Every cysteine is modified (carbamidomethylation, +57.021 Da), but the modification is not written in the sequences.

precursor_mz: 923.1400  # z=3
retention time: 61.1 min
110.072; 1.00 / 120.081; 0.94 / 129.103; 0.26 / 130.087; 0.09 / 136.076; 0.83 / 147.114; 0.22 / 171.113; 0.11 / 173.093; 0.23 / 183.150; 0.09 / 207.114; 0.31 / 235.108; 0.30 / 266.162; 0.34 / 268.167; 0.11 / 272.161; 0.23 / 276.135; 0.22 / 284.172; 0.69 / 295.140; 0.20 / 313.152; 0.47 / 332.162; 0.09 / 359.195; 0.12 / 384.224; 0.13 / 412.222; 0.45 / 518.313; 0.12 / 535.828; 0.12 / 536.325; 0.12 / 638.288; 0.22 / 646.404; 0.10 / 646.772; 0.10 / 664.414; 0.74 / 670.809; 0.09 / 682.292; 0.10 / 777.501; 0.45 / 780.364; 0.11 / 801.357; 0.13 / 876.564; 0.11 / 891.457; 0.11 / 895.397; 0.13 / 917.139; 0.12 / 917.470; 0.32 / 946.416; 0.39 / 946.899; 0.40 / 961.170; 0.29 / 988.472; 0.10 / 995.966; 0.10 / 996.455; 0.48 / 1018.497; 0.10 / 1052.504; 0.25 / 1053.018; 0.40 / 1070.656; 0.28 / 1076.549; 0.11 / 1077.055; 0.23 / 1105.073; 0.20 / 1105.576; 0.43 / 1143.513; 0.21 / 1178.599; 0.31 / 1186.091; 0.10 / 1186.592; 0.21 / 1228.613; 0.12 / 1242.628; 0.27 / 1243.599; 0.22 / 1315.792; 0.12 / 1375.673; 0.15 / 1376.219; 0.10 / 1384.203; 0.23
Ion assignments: {"110.072": "H immonium", "120.081": "F immonium", "129.103": "y1-H2O", "130.087": "y1-NH3", "147.114": "y1", "171.113": "a2", "266.162": "y2-H2O", "268.167": "int. LPG", "284.172": "y2", "295.140": "b3-H2O", "313.152": "b3", "384.224": "a4", "412.222": "b4", "518.313": "int. PGLIH", "535.828": "y10²⁺", "536.325": "y10²⁺ isotope", "664.414": "y6", "670.809": "b12²⁺", "777.501": "y7", "876.564": "y8", "917.139": "precursor-H2O³⁺", "917.470": "precursor-NH3³⁺", "946.416": "b17²⁺", "995.966": "b18²⁺", "1052.504": "b19²⁺", "1070.656": "y10", "1076.549": "y19²⁺", "1077.055": "y19²⁺ isotope", "1105.073": "y20²⁺", "1105.576": "y20²⁺ isotope", "1178.599": "y21²⁺", "1186.091": "b22²⁺", "1186.592": "b22²⁺ isotope", "1242.628": "b23²⁺", "1384.203": "precursor²⁺"}
Candidates, best first:
#1 PTNVFGPHDNFNIEDGHVLPGLIHK (0.99)
PTMs: none; Source protein: GDP-L-fucose synthase (GFUS, Q13630); Species: Homo sapiens; Precursor neutral mass: 2766.398 Da

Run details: The sample analysed here came from Homo sapiens. Ion dissociation was performed by HCD.